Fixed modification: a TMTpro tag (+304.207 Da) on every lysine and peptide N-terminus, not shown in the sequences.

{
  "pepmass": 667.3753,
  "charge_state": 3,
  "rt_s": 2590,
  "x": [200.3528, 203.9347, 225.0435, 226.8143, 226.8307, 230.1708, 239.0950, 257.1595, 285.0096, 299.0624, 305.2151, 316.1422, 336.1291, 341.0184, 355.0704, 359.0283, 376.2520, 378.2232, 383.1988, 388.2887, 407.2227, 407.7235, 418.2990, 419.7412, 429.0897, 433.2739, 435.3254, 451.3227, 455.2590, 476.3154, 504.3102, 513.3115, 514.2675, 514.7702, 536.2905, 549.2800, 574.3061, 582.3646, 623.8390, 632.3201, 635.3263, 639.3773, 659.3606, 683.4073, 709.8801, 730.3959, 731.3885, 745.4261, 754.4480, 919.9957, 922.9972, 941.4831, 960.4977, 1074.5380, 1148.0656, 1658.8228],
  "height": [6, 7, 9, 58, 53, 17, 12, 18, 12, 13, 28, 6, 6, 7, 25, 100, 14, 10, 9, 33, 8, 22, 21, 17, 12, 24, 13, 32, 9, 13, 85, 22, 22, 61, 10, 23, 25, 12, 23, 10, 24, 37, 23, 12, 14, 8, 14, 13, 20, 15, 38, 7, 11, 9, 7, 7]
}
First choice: ERQQETAVATMK (high, 98%)
Molecular formula: C72[13C]14H148N20[15N]4O27S; Calculated monoisotopic mass: 1999.1018 Da; Mass error: +1.2 ppm
Fragment annotation:
451.3227 y1
582.3646 y2
683.4073 y3
754.4480 y4
513.3115 y7^2
574.3061 b7^2
623.8390 b8^2
659.3606 b9^2
709.8801 b10^2
305.2151 tag ion

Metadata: Enzyme: trypsin. MS/MS acquired on Orbitrap Fusion Lumos.